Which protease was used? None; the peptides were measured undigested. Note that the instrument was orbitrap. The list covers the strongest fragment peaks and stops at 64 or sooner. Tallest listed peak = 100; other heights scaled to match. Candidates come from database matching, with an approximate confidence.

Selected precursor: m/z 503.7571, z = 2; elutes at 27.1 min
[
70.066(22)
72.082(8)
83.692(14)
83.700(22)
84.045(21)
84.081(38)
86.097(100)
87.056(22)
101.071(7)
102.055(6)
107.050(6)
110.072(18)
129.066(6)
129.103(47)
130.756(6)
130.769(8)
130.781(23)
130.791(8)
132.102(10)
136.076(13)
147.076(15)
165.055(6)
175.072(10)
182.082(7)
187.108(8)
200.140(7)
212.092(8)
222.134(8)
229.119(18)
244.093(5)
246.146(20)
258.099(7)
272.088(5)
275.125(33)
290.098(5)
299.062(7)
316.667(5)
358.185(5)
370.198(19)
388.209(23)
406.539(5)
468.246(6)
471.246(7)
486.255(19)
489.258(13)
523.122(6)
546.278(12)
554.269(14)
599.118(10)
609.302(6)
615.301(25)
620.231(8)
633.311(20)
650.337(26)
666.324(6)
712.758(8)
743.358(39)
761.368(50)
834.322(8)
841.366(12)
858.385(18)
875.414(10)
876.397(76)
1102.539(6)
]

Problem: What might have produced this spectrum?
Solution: HHITGSQNI
Confidence: almost certain

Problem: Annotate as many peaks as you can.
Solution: immonium Q-NH3 84.045, immonium L/I 86.097, immonium N 87.056, immonium Q 101.071, immonium H 110.072, y1 132.102, y2-NH3 229.119, y2 246.146, b2 275.125, b3-H2O 370.198, b3 388.209, b4-H2O 471.246, b4 489.258, b5 546.278, b6-H2O 615.301, b6 633.311, b7-H2O 743.358, b7 761.368, b8-NH3 858.385, b8 875.414

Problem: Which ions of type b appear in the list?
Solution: b2, b3, b4, b5, b6, b7 and b8.